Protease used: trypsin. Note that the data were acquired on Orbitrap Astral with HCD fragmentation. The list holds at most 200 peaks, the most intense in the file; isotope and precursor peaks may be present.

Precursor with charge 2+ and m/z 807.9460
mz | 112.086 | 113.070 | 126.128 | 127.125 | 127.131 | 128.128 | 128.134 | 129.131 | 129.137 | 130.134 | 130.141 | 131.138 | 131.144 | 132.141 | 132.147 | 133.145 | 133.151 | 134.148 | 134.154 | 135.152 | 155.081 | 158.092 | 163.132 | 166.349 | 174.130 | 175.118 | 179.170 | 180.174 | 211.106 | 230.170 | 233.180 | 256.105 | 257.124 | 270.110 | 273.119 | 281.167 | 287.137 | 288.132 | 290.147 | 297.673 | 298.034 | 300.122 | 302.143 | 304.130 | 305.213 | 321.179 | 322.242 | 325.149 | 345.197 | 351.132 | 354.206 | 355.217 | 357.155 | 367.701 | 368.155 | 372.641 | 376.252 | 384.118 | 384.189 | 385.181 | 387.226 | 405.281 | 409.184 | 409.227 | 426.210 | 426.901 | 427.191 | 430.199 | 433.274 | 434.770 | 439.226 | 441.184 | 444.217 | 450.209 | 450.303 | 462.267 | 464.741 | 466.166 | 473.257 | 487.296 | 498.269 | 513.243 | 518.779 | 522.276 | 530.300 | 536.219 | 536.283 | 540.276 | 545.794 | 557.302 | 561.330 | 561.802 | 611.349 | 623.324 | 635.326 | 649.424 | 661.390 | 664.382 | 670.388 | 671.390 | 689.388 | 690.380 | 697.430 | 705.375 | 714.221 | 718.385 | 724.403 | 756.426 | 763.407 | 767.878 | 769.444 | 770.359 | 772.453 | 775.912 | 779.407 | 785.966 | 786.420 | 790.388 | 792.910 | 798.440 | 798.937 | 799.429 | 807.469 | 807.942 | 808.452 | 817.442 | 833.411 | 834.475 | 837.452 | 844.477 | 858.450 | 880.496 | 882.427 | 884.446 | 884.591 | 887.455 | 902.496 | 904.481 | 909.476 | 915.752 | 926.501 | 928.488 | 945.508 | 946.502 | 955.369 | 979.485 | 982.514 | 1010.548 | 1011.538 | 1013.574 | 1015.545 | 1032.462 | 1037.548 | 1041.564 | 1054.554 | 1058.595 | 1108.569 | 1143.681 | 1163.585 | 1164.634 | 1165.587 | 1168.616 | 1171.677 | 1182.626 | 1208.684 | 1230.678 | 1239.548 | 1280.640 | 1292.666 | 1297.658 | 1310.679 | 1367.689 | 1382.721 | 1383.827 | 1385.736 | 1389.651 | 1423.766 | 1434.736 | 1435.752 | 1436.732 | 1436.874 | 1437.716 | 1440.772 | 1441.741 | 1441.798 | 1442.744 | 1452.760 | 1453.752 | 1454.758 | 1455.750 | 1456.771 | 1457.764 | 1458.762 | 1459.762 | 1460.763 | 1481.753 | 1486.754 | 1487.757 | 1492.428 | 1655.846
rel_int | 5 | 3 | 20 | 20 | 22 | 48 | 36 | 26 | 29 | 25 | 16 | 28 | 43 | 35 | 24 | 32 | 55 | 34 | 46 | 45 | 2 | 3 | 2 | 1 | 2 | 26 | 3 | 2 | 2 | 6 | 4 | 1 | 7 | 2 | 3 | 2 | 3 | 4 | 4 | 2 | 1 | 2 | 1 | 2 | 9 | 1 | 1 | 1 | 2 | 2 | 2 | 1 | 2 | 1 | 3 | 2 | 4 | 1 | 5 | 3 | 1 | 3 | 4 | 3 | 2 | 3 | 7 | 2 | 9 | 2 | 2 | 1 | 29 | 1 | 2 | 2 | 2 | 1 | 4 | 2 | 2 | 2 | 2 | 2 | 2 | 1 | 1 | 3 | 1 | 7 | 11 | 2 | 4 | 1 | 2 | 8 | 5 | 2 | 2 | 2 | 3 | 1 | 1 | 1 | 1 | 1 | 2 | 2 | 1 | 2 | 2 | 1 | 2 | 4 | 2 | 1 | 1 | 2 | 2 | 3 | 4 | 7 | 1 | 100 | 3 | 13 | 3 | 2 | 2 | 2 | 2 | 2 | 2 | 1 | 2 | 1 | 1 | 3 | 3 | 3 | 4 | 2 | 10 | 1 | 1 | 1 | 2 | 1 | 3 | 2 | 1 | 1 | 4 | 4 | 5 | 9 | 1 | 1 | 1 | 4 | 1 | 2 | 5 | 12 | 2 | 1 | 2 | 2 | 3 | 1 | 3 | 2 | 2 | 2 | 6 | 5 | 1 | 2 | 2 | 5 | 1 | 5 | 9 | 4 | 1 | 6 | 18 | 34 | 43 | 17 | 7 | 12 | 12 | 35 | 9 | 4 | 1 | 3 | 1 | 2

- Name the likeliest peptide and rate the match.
  (+304.21)-QQQQQLLPGDR
Probability correct: 99%

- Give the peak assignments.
  - 112.09: immonium R-NH3
- 126.13: reporter
- 127.13: reporter
- 127.13: reporter
- 128.13: reporter
- 128.13: reporter
- 129.13: reporter
- 129.14: reporter
- 130.13: reporter
- 130.14: reporter
- 131.14: reporter
- 131.14: reporter
- 132.14: reporter
- 132.15: reporter
- 133.15: reporter
- 133.15: reporter
- 134.15: reporter
- 134.15: reporter
- 135.15: reporter
- 158.09: y1-NH3
- 175.12: y1
- 270.11: internal PGD
- 273.12: y2-NH3
- 290.15: y2
- 305.21: cleaved tag
- 385.18: internal QQQ
- 405.28: a1
- 426.21: y4-H2O
- 427.19: y4-NH3
- 433.27: b1
- 444.22: y4
- 498.27: internal QQQL
- 513.24: internal QQQQ
- 518.78: y9-H2O^2
- 540.28: y5-NH3
- 557.30: y5
- 561.33: b2
- 661.39: a3
- 670.39: y6
- 671.39: y6 M+1
- 689.39: b3
- 798.44: y7
- 798.94: prec-H2O^2
- 799.43: prec-NH3^2
- 807.94: prec^2
- 817.44: b4
- 909.48: y8-NH3
- 926.50: y8
- 928.49: b5-NH3
- 945.51: b5
- 1037.55: y9-NH3
- 1041.56: b6-NH3
- 1054.55: y9
- 1058.60: b6
- 1143.68: a7
- 1164.63: y10-H2O
- 1165.59: y10-NH3
- 1171.68: b7
- 1182.63: y10
- 1423.77: b10-NH3
- 1440.77: b10

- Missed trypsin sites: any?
  No missed sites.